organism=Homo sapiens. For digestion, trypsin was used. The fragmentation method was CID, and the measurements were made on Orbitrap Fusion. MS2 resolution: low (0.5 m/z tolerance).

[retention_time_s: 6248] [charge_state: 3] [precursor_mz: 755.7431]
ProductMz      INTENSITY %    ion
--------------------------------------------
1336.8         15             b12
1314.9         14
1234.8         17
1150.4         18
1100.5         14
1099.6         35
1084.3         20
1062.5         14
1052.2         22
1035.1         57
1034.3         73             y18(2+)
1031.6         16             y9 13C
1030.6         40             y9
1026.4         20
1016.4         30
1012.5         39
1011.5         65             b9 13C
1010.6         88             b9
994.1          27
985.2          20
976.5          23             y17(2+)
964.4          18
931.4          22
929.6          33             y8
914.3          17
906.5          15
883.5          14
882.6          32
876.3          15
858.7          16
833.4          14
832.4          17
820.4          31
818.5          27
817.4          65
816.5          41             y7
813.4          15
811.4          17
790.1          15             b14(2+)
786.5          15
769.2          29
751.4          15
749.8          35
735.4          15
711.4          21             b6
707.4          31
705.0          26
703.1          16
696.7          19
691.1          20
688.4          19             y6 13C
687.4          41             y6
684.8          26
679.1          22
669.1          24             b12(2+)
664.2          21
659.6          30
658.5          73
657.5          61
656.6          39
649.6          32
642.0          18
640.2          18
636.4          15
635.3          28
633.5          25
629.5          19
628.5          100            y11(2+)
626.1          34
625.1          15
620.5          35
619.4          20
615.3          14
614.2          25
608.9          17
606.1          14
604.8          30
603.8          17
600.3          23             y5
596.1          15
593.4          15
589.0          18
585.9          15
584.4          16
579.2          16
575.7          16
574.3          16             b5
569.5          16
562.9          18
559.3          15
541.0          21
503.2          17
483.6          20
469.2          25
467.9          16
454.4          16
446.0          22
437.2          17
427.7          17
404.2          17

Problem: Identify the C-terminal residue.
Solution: That is lysine (K).

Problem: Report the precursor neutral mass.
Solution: 2264.207 Da, which is the difference m/z − 1.00728 multiplied by 3.

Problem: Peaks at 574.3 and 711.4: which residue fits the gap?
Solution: gap=137.1; residue=histidine (H); residue mass=137.1

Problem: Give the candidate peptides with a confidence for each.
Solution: VVDIM(ox)HGLEPQTIESINLLK
P(correct): 98%

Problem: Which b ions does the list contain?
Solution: b5, b6, b9, b12 and b14.

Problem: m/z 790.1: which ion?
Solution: mz=790.1; ion=b14(2+); description=the first 14 residues (VVDIMHGLEPQTIE), charge 2+

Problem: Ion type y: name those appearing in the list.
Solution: y5, y6, y7, y8, y9, y11, y17 and y18.